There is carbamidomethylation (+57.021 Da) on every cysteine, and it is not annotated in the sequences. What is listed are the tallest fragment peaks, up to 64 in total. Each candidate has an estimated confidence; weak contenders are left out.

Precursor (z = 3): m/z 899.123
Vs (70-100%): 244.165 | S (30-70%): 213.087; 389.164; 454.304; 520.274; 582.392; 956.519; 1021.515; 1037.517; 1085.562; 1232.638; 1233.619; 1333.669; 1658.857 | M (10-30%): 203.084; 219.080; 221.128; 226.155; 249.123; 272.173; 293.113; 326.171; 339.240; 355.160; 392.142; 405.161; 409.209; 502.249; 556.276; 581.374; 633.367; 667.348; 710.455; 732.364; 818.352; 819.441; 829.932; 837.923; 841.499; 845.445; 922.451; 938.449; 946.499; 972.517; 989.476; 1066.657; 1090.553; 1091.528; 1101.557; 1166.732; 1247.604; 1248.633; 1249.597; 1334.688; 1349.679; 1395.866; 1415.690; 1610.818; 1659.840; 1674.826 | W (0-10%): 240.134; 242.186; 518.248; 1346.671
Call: AM(ox)WIKYEVPDITFEDMQKPLPK (prob. 99%)
Molecular formula: C125H191N27O35S2; Cleavages seen: 15 of 21; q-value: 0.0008; Protein match: Alcohol dehydrogenase, iron-dependent (HMP0721_2053, E6MJ68); Residues: 111-132; Species: Pseudoramibacter alactolyticus; Precursor neutral mass: 2694.347 Da; Residues the ladder does not order: A1-M2, K5-E7, P9-D10, P19-L20, P21-K22
Assignments: 244.165 [y2]; 454.304 [y4]; 582.392 [y5]; 710.455 [y6]; 841.499 [y7]; 956.519 [y8]; 1085.562 [y9]; 1232.638 [y10]; 1333.669 [y11]; 667.348 [y11(2+)]; 1658.857 [y14]; 829.932 [y14(2+)]; 219.080 [b2]; 405.161 [b3]; 518.248 [b4]; 938.449 [b7]; 1037.517 [b8]; 1249.597 [b10]; 732.364 [b12(2+)]; 1610.818 [b13]; 226.155 [y2-18]; 339.240 [y3-18]; 213.087 [int. PD]; 221.128 [int. TF-28]; 242.186 [int. IK]; 249.123 [int. TF]; 293.113 [int. YE]; 326.171 [int. EVP]; 520.274 [int. KYEV]

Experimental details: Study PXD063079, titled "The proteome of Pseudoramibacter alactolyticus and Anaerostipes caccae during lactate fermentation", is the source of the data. The study's record names Anaerostipes caccae and Pseudoramibacter alactolyticus. Sample details: material: cells; time: mid-exponential phase. Digested with trypsin. The fragmentation method was HCD, and the measurements were made on Q Exactive.